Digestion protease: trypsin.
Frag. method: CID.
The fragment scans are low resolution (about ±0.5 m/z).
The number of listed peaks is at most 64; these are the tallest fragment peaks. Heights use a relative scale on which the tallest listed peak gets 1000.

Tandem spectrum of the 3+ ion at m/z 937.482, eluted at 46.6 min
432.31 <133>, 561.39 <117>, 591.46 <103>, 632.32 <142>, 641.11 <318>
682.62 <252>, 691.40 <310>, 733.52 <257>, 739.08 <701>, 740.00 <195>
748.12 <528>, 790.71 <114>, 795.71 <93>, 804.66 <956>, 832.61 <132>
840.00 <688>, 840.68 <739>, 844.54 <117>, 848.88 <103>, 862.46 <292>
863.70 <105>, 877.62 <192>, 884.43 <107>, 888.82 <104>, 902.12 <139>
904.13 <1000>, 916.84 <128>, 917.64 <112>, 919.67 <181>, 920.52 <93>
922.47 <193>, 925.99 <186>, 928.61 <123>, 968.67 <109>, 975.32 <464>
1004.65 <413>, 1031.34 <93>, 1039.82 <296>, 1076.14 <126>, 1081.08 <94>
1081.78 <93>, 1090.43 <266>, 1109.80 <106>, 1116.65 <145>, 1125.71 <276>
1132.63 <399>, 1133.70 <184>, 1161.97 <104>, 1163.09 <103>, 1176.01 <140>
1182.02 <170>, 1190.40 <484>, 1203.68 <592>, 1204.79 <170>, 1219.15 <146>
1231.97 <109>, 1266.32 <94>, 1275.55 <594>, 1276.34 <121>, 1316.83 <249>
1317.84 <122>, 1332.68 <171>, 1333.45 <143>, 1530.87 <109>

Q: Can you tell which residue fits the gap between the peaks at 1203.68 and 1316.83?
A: Gap 113.15: leucine or isoleucine (L/I), residue mass 113.08.

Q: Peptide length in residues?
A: 27 amino acid residues.

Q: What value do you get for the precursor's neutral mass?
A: 2809.424 Da, found by subtracting 1.00728 from the m/z and multiplying the difference by 3.

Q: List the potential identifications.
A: SGGFVEVRPDHVTILAQAAETAEGIDK
Est. probability: 99%

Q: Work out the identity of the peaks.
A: {"y4": 432.31, "y5": 561.39, "b11(2+)": 591.46, "y6": 632.32, "b12(2+)": 641.11, "b13-18(2+)": 682.62, "b13(2+)": 691.40, "y7": 733.52, "b14-18(2+)": 739.08, "b14(2+)": 748.12, "b15-18(2+)": 795.71, "b15(2+)": 804.66, "b8": 832.61, "b16(2+)": 840.00, "y8-18": 844.54, "y8": 862.46, "y17(2+)": 884.43, "b17(2+)": 904.13, "b19(2+)": 975.32, "y10": 1004.65, "b20(2+)": 1039.82, "b21(2+)": 1090.43, "b22-18(2+)": 1116.65, "b22(2+)": 1125.71, "y11": 1132.63, "y11 isotope": 1133.70, "b23(2+)": 1190.40, "y12": 1203.68, "y12 isotope": 1204.79, "y23(2+)": 1231.97, "b25-18(2+)": 1266.32, "b25(2+)": 1275.55, "y13": 1316.83, "y13 isotope": 1317.84, "b26(2+)": 1332.68, "y15": 1530.87}

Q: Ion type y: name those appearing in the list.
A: y4, y5, y6, y7, y8, y10, y11, y12, y13, y15, y17 and y23.

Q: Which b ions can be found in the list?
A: b8, b11, b12, b13, b14, b15, b16, b17, b19, b20, b21, b22, b23, b25 and b26.

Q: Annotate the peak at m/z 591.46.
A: m/z 591.46 represents b11(2+), namely the first 11 residues (SGGFVEVRPDH), charge 2+.